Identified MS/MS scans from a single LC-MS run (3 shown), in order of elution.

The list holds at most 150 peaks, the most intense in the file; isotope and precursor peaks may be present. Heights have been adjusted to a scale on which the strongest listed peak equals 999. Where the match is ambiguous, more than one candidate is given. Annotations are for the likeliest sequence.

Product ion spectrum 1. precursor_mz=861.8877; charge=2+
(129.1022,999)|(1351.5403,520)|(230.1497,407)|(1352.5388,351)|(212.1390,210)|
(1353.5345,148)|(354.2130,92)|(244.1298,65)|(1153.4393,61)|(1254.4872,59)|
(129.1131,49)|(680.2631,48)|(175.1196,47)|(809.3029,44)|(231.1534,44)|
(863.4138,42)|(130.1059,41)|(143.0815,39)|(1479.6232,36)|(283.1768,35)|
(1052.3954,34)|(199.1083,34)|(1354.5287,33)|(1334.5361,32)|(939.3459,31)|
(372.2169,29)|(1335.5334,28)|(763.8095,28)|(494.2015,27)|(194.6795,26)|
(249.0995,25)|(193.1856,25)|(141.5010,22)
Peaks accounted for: 175.1196 y(1), 494.2015 y(4), 680.2631 y(6), 809.3029 y(7), 1052.3954 y(9), 1153.4393 y(10), 1254.4872 y(11), 1351.5403 y(12), 1479.6232 y(13), 143.0815 b(2), 244.1298 b(3), 372.2169 b(4), 1334.5361 y(12)-NH3, 354.2130 b(4)-H2O, 129.1131 Imm-R, 1335.5334 y(12)-NH3 M+1, 1352.5388 y(12) M+1, 1353.5345 y(12) M+2, 1354.5287 y(12) M+3
Top candidate: AATKPTTNEEGESC[+58.0055]AR
Match confidence: strong, 90%

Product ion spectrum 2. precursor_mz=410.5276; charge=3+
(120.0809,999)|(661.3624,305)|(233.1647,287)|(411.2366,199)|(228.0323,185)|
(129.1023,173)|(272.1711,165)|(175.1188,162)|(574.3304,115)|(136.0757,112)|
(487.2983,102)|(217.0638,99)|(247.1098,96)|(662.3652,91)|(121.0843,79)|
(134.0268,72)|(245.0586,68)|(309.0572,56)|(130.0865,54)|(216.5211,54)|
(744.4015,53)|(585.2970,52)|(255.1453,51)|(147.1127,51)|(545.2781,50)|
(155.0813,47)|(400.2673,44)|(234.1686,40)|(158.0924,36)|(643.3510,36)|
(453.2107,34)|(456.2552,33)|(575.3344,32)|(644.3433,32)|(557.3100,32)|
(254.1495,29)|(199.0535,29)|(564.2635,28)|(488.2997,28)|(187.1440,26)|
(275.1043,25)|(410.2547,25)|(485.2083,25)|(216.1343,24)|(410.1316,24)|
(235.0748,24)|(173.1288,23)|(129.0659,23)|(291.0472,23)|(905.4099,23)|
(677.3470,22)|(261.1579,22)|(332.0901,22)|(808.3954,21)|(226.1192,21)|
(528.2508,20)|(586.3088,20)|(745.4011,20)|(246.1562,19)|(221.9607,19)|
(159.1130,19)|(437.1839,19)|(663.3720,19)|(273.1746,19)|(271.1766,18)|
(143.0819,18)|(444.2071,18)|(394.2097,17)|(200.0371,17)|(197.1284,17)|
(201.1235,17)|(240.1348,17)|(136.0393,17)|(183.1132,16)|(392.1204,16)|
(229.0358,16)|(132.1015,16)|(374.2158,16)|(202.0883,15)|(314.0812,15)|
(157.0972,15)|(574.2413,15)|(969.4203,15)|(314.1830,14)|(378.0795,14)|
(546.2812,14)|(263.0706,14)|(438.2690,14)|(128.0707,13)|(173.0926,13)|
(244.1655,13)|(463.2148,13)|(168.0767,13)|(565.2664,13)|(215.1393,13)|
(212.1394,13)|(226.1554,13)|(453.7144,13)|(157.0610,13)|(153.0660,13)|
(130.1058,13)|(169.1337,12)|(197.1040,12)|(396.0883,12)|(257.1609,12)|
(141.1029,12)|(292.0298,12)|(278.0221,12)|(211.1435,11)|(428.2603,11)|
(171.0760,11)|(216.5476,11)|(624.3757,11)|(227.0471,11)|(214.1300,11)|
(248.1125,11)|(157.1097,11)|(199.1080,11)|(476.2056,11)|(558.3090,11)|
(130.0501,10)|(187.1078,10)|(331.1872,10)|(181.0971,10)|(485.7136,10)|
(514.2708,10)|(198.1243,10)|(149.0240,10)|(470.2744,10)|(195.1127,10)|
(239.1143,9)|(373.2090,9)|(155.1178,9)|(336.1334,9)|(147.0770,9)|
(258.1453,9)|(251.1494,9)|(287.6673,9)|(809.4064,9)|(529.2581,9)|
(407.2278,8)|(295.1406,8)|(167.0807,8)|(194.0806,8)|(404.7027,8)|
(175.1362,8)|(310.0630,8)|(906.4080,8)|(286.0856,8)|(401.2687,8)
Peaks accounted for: 175.1188 y(1), 272.1711 y(2), 400.2673 y(3), 487.2983 y(4), 574.3304 y(5), 287.6673 y(5) 2+, 661.3624 y(6), 331.1872 y(6) 2+, 808.3954 y(7), 404.7027 y(7) 2+, 969.4203 y(8), 485.2083 y(8) 2+, 261.1579 b(2), 157.1097 y(1)-H2O, 158.0924 y(1)-NH3, 255.1453 y(2)-NH3, 470.2744 y(4)-NH3, 557.3100 y(5)-NH3, 643.3510 y(6)-H2O, 644.3433 y(6)-NH3, 744.4015 y(7)-CH4SO, 905.4099 y(8)-CH4SO, 453.2107 y(8)-CH4SO 2+, 476.2056 y(8)-H2O 2+, 233.1647 a(2), 198.1243 int(SK-H2O), 216.1343 int(SK), 217.0638 int(M[+15.9949]S-H2O), 226.1554 int(KP), 235.0748 int(M[+15.9949]S), 247.1098 int(IC[+58.0055]-CO), 275.1043 int(IC[+58.0055]), 309.0572 int(C[+58.0055]M[+15.9949]), 378.0795 int(C[+58.0055]M[+15.9949]S-H2O), 396.0883 int(C[+58.0055]M[+15.9949]S), 120.0809 Imm-F, 121.0843 Imm-F M+1, 234.1686 a(2) M+1, 248.1125 int(IC[+58.0055]-CO) M+1, 273.1746 y(2) M+1, 310.0630 int(C[+58.0055]M[+15.9949]) M+1, 401.2687 y(3) M+1, 453.7144 y(8)-CH4SO 2+ M+1, 485.7136 y(8) 2+ M+1, 488.2997 y(4) M+1, 558.3090 y(5)-NH3 M+1, 575.3344 y(5) M+1, 662.3652 y(6) M+1, 663.3720 y(6) M+2, 745.4011 y(7)-CH4SO M+1, 906.4080 y(8)-CH4SO M+1
Top candidate: FIC[+58.0055]M[+15.9949]SSSKPR
Match confidence: strong, 90%

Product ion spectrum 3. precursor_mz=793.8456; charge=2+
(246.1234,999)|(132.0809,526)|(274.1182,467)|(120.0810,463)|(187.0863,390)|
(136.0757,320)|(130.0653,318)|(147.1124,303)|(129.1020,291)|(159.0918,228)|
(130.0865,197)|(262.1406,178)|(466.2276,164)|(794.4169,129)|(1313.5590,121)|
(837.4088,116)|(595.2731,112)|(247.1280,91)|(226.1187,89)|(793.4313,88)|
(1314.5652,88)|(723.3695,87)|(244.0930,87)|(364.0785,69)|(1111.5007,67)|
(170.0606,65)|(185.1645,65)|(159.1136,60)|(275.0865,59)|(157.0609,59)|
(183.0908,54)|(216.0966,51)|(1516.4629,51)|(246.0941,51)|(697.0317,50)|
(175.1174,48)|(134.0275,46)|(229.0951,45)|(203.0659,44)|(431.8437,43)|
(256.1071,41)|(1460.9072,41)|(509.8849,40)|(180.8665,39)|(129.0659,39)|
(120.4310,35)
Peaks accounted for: 147.1124 y(1), 262.1406 y(2), 466.2276 y(4), 595.2731 y(5), 723.3695 y(6), 837.4088 y(7), 1111.5007 y(9), 1313.5590 y(11), 274.1182 b(2), 129.1020 y(1)-H2O, 130.0865 y(1)-NH3, 256.1071 b(2)-H2O, 246.1234 a(2), 203.0659 int(SD), 364.0785 int(SDC[+58.0055]), 120.0810 Imm-F, 159.0918 Imm-W, 247.1280 a(2) M+1, 1314.5652 y(11) M+1
Top candidate: SWSDC[+58.0055]LNKEGFDK
Match confidence: strong, 90%

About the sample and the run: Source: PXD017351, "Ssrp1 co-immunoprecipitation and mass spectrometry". Material from Mus musculus was analysed. Sample details: strain: E14 embryonic stem cells; material: cells; treatment: bait: 3HA-Ssrp1; extract: anti-HA immunoprecipitation. Protease used: trypsin. Mass spectrometer Q Exactive, fragmentation HCD.